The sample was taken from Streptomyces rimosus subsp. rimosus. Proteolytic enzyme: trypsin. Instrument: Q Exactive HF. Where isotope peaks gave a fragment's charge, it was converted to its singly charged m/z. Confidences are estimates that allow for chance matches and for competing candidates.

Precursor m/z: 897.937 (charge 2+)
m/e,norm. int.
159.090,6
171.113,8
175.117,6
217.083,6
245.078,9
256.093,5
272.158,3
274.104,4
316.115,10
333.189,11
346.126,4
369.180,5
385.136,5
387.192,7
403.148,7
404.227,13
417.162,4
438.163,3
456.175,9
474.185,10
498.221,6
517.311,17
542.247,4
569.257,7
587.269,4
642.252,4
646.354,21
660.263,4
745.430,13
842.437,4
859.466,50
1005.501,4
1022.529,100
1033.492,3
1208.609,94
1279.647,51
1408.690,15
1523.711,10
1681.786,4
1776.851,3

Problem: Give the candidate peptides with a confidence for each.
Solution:
#1 IGTDEAWYNVELAGTR (99%)

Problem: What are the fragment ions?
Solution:
175.117  y_1
333.189  y_3
404.227  y_4
517.311  y_5
646.354  y_6
859.466  y_8
1022.529  y_9
1208.609  y_10
1279.647  y_11
1408.690  y_12
1523.711  y_13
1681.786  y_15
171.113  b_2
272.158  b_3
387.192  b_4
587.269  b_6
842.437  y_8-NH3
1005.501  y_9-NH3
369.180  b_4-H2O
498.221  b_5-H2O
569.257  b_6-H2O
217.083  int(TD)
245.078  int(DE)
256.093  int(GTD-H2O)
274.104  int(GTD)
316.115  int(DEA)
346.126  int(TDE)
403.148  int(GTDE)
417.162  int(TDEA)
159.090  imm W

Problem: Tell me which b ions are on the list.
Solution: b2, b3, b4 and b6.